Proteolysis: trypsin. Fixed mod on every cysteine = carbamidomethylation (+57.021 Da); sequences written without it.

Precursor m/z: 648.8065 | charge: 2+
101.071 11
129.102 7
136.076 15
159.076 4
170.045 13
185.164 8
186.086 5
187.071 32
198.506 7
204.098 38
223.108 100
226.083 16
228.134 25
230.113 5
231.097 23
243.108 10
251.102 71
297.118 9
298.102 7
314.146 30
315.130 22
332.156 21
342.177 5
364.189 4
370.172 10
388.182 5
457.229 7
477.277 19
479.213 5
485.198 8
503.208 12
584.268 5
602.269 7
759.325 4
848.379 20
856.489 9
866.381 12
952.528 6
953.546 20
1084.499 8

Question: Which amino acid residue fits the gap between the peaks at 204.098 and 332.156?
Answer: Difference 128.058, in line with glutamine (Q) (residue mass 128.059).

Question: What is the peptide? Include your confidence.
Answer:
1. SYIDSATGAVQNA, probability 0.99

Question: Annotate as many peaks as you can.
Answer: a2 223.108, b2 251.102, y2 204.098, y2-17 187.071, y3-18 314.146, internal VQ 228.134, y3-17 315.130, y3 332.156, b9-18 848.379, imm. Y 136.076, b9 866.381, imm. Q 101.071, internal QN 243.108, b4 479.213, internal VQN 342.177, y2-18 186.086, internal ATG 230.113, b3 364.189, internal SA 159.076

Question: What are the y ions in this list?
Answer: y2 and y3.

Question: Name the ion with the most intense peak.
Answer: m/z 223.108 is a2: the first 2 residues (SY), charge 1+, minus CO.

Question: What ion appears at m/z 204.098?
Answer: At m/z 204.098 the ion is y2, which denotes the last 2 residues (NA), charge 1+.